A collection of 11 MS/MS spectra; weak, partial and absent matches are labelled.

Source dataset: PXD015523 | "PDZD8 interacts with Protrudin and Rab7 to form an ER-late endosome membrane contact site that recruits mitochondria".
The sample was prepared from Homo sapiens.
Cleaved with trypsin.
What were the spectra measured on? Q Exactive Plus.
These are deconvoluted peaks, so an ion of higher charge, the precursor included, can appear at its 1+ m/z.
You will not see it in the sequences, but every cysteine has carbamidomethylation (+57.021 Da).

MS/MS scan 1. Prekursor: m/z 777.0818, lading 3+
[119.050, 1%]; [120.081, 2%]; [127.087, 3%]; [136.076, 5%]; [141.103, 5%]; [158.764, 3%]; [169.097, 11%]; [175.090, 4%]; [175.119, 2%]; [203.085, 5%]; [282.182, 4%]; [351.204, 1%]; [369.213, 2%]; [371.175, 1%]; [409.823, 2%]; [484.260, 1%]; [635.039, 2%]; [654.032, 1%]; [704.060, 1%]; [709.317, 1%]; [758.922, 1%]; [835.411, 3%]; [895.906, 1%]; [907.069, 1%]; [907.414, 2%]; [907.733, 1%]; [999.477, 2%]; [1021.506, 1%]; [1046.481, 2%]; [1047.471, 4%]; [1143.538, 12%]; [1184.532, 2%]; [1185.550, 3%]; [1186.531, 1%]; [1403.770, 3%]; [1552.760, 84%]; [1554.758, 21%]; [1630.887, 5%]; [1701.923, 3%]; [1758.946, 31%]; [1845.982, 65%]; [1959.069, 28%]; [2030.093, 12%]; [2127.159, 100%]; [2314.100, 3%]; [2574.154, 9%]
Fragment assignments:
y20	2127.159
y17	1845.982
y16	1758.946
y18	1959.069
y19	2030.093
int(AP)	169.097
y14	1630.887
Imm-Y	136.076
int(AP-28)	141.103
b2	203.085
int(PAL)	282.182
a2	175.090
y12	1403.770
y15	1701.923
int(PALS)	369.213
y1	175.119
b4	371.175
y13^2	758.922
b5	484.260
Sequence: MAPALSGANLTSPR(+28.03)VPLSAYER 35%

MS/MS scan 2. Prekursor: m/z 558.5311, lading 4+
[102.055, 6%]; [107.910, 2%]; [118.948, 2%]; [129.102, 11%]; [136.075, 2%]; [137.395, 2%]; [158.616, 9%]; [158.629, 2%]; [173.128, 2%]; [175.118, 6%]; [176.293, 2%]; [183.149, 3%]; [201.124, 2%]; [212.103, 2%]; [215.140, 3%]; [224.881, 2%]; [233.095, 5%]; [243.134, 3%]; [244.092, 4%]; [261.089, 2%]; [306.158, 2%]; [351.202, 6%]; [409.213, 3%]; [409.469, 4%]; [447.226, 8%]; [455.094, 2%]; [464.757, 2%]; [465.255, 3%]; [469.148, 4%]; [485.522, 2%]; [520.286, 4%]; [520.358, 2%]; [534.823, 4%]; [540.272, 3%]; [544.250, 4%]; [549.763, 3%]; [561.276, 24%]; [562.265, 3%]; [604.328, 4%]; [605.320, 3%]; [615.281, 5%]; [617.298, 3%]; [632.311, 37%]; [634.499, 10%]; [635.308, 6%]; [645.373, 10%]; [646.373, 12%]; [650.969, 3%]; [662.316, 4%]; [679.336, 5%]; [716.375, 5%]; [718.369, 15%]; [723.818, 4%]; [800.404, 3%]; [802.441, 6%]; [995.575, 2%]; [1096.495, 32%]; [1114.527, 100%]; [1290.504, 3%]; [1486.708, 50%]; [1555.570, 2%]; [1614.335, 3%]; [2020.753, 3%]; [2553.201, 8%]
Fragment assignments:
b12	1486.708
y6	632.311
y5	561.276
b2^2	129.102
y4	447.226
y1	175.118
Imm-E	102.055
b6	802.441
b11^2	679.336
y6-17	615.281
y5-17	544.250
b13^2	800.404
Sequence: KKVW(+31.99)LDPNETNEIANANSR 35%

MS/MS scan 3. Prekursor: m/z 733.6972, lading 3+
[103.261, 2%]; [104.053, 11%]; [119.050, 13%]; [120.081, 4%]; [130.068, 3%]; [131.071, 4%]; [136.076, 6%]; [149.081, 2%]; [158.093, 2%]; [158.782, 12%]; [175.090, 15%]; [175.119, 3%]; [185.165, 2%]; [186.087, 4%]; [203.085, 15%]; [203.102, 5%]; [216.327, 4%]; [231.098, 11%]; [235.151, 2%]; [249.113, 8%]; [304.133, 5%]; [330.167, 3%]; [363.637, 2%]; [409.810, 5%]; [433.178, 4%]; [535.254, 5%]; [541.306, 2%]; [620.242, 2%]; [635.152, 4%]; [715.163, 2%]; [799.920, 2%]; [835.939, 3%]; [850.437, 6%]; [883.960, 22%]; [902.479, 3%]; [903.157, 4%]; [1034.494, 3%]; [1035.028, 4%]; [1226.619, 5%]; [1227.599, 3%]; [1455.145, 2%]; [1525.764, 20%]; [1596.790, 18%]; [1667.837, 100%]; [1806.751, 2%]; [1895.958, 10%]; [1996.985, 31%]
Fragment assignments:
y15	1667.837
y18	1996.985
y16^2	883.960
y13	1525.764
y14	1596.790
b2	203.085
a2	175.090
Imm-M	104.053
int(TE)	231.098
y17	1895.958
Imm-Y	136.076
b3	304.133
int(TE-28)	203.102
y10	1226.619
b4	433.178
int(TEV)	330.167
y1	175.119
y1-17	158.093
Sequence: MATEVAADALGEEW(+3.99)KGYVVR 35%

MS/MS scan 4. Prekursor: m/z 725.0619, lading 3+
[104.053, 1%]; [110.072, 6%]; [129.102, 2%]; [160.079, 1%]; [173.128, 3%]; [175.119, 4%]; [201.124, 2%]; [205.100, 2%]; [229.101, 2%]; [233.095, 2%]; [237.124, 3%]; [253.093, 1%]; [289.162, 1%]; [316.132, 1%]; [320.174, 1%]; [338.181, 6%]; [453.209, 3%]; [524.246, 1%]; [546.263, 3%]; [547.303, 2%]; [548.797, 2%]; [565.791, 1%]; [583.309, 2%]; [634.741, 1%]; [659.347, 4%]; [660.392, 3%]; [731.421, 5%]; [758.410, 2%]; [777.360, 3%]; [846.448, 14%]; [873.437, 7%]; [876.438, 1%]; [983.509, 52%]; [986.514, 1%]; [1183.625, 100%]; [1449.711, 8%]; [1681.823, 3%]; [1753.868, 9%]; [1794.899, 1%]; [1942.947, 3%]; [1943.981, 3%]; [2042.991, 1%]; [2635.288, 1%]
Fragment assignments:
y10	1183.625
y8	983.509
y7	846.448
Imm-H	110.072
int(SLH)	338.181
y6	731.421
y1	175.119
int(SL-28)	173.128
int(SLHD)	453.209
y5	660.392
y4	547.303
y9^2	548.797
y10-18^2	583.309
int(SL)	201.124
int(HD)	253.093
Imm-M	104.053
int(SLH-18)	320.174
Sequence: M(+15.99)IIEEAKRSLHDALCVIR selected as M+3 90%
Formula: C92H160N28O28S2; Explained intensity: 75%; Backbone bonds with an ion: 8 of 17; From protein: T-complex protein 1 subunit epsilon (CCT5, P48643)

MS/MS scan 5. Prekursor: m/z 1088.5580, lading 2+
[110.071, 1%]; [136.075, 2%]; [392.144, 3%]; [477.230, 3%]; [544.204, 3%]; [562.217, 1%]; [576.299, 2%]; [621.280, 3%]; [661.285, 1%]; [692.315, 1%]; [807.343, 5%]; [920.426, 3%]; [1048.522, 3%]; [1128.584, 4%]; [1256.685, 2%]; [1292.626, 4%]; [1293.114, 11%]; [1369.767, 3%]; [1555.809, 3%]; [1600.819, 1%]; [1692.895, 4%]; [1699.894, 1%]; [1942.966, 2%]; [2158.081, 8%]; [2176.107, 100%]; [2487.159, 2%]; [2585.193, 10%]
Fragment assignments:
precursor	2176.107
b7	807.343
y10	1128.584
y15	1692.895
b8	920.426
y4	477.230
y12	1369.767
b5	621.280
b9	1048.522
y11	1256.685
b17	1942.966
y5	576.299
b15	1699.894
b6	692.315
Imm-H	110.071
b14	1600.819
Sequence: CN(-17.03)ILHADIKPDNILVNESK 70%

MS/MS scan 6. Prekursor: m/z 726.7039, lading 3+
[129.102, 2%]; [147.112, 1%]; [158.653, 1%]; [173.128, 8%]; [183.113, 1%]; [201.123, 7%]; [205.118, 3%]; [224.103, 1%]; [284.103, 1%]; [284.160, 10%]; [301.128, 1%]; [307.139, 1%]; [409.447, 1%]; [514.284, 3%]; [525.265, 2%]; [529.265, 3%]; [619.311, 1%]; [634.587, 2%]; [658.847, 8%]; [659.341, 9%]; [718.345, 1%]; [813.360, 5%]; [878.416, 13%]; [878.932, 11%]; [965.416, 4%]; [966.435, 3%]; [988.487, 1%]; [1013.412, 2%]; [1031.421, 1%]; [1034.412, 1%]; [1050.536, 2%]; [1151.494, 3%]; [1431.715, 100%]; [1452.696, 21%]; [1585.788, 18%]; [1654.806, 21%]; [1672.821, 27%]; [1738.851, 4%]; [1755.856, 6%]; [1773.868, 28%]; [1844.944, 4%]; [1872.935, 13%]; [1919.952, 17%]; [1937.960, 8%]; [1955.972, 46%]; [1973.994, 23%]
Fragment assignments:
b12	1431.715
b18-18	1955.972
b16	1773.868
b15	1672.821
b18	1973.994
b15-18	1654.806
b14	1585.788
b17	1872.935
b16-17^2	878.932
b11^2	658.847
int(TV-28)	173.128
int(TV)	201.123
b16-18	1755.856
a17	1844.944
y2	205.118
int(TV-18)	183.113
b5-17	718.345
Sequence: RYCVRPNSGIIDPGSTVTVS 85%
Formula: C92H152N28O31S; Error: -0.0 ppm; Explained intensity: 72%; Backbone bonds with an ion: 7 of 19; From protein: Vesicle-associated membrane protein-associated protein A (VAPA, Q9P0L0)

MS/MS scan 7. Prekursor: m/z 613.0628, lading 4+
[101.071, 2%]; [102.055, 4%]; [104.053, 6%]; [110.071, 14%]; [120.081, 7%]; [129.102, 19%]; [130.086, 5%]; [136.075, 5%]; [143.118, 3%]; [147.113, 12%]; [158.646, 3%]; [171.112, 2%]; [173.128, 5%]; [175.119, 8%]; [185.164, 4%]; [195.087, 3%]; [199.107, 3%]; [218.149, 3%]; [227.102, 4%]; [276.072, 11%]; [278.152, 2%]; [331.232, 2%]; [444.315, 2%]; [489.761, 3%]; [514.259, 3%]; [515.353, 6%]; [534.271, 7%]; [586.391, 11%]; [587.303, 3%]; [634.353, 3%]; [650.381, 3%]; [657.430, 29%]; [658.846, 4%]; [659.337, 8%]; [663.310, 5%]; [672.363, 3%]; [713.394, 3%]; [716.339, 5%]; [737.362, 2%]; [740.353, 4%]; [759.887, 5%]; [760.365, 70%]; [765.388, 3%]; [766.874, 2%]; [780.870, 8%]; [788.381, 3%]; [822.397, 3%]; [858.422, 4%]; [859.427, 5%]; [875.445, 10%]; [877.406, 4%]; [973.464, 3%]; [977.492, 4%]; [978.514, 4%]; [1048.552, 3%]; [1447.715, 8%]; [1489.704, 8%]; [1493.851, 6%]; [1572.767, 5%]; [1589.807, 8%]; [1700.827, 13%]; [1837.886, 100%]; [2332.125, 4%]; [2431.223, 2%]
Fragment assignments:
y6	760.365
b16	1589.807
b14	1447.715
y1	175.119
y4	534.271
Imm-M	104.053
b15^2	759.887
b16-17	1572.767
y7	859.427
y5	663.310
Imm-E	102.055
b9	877.406
b13^2	658.846
Sequence: GSKGDTSMLKPTLMAAVPEIMDR selected as M+1 90%
Formula: C103H178N28O34S3; Explained intensity: 27%; Backbone bonds with an ion: 9 of 22; From protein: Fatty acid CoA ligase Acsl3 (ACSL3, O95573)

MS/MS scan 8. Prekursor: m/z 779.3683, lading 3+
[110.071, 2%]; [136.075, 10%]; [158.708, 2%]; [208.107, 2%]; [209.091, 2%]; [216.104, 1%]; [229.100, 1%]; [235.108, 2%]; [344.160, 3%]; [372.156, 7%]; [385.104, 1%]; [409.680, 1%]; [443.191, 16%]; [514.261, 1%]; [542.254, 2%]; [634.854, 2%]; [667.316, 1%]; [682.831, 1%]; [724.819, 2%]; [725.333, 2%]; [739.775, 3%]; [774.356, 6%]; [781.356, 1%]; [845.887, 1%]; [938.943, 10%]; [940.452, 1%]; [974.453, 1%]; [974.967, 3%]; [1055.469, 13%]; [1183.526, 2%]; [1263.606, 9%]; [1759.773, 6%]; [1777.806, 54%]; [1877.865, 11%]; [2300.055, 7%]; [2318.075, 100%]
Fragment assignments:
y17	1777.806
b4-17	443.191
y10	1055.469
Imm-Y	136.075
y18^2	938.943
b12-18	1263.606
b3-17	372.156
y17-18	1759.773
b5-17	542.254
y14^2	724.819
b2-18	208.107
int(YA)	235.108
b2-17	209.091
y11	1183.526
Imm-H	110.071
y16^2	845.887
b13-18^2	682.831
y19^2	974.453
y15^2	781.356
y6	667.316
Sequence: QPYAVSELAGHQTSAESW(+3.99)GTGR 35%

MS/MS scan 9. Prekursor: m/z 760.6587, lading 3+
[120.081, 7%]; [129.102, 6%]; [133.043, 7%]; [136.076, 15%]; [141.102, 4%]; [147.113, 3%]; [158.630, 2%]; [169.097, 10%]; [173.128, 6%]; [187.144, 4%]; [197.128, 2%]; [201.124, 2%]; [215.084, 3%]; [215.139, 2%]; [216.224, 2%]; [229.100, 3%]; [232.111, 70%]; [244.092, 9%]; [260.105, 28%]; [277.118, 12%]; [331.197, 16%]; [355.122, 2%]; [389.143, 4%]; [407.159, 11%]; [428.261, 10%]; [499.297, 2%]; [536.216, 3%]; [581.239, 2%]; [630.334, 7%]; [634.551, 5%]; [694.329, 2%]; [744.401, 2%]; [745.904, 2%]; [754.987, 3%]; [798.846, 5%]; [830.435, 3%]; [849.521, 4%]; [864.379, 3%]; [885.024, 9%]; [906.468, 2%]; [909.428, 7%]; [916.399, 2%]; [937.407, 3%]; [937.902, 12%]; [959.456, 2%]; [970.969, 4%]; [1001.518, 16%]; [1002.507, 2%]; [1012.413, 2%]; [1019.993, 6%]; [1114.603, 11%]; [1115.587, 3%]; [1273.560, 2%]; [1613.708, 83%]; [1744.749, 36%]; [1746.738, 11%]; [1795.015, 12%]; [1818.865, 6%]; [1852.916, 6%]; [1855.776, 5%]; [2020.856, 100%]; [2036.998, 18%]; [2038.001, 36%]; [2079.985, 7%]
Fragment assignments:
y17	2020.856
y14	1613.708
a2	232.111
y15	1744.749
b2	260.105
y3	331.197
int(FE)	277.118
int(NE)	244.092
a1	133.043
Imm-F	120.081
y1-18	129.102
y14-17^2	798.846
y16-18	1855.776
precursor-17^3	754.987
y16^2	937.407
b4	536.216
int(MP)	229.100
y1	147.113
y11	1273.560
y8	916.399
Sequence: CVFEMPNENDKLN(-17.03)DMEPSK 25%; or CVFEMPNEN(-17.03)DKLNDMEPSK 5%
These differ only in where the modification sits.

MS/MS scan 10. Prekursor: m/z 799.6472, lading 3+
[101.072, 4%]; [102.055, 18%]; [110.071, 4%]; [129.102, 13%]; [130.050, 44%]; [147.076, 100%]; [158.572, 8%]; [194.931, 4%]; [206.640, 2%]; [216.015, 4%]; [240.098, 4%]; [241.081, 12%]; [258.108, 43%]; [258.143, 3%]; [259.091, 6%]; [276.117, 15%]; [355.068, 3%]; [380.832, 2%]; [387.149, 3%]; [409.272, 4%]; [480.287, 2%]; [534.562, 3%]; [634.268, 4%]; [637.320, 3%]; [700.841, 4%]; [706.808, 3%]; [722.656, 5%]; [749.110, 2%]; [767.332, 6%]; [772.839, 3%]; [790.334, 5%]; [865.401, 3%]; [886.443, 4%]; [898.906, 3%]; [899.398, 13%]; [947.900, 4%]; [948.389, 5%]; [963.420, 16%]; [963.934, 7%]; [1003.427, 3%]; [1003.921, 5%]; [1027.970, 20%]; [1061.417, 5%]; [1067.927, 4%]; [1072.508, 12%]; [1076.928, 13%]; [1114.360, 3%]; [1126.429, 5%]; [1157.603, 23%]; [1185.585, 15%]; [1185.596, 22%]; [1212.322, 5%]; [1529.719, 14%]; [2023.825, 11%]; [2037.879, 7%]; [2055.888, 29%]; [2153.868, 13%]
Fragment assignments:
a1	102.055
b2-18	241.081
b2	259.091
y17^2	1003.921
Imm-Q	101.072
Sequence: EEEEEDDEEEEEEVEAAAQR selected as M+3 40%; or QENQMWNREGCRCDEEPGT selected as M+1 15%
The evidence is split between these peptides.

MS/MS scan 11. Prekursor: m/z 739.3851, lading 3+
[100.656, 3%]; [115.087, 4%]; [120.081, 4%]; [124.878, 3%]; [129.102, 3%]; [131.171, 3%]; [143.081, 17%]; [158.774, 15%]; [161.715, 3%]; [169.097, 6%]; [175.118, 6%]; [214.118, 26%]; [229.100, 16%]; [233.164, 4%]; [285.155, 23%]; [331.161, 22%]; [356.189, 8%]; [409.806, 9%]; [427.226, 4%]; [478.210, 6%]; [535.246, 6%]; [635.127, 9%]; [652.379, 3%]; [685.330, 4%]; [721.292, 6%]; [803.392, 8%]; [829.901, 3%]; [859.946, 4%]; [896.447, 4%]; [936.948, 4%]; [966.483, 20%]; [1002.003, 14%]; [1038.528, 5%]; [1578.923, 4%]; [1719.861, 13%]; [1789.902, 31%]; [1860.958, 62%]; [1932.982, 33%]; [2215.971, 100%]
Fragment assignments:
b3	214.118
b4	285.155
b2	143.081
b5	356.189
y1	175.118
Imm-F	120.081
b6	427.226
a2	115.087
Sequence: AAAAAAGAGPEM(+15.99)VRGQVFDVGPR selected as M+2 50%; or IGLARSSRIPRPSMSQGCSR 10%; or AAAAAAGAGPEMVRGQVFDVGP(+15.99)R selected as M+2 5%; or AAAAAAGAGP(+15.99)EMVRGQVFDVGPR selected as M+2 5%